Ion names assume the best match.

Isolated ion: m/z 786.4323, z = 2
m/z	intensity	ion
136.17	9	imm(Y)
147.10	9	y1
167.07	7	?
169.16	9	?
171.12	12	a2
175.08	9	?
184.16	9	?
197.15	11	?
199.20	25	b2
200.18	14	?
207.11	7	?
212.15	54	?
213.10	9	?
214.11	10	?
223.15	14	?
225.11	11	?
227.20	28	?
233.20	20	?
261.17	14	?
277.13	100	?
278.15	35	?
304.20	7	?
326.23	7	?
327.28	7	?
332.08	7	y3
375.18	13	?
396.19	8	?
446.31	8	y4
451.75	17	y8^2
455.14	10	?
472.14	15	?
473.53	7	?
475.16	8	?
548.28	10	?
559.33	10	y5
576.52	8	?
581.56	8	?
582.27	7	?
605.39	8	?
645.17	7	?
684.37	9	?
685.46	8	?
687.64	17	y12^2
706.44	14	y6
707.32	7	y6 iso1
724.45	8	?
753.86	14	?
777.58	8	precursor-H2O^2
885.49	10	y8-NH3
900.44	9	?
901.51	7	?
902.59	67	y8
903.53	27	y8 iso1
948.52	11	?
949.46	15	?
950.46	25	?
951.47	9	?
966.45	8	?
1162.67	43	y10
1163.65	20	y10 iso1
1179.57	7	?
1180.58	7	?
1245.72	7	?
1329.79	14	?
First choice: VVPNPYPVFINNAK
Posterior probability: 0.99
Close rivals: nothing close
Modifications: none
Elemental formula: C75H114N18O19
Calculated monoisotopic mass: 1570.8508 Da
Precursor mass error: -0.5 ppm
Bond coverage: 8 of 13
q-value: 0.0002
Species: Ruminiclostridium cellulolyticum

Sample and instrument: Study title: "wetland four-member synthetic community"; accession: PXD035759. Sample details: organism: Ruminiclostridium cellulolyticum + Desulfovibrio vulgaris + Methanospirillum hungatei + Methanosaeta concilii; strain: H10 + Hildenborough + JF-1 + GP6; material: cells (quad-culture cell pellet); medium: modified VM medium with 10 g/L cellulose. Protease: trypsin. Instrument: LTQ Orbitrap Elite, HCD. Fragment masses are of low resolution, good to about 0.5 m/z.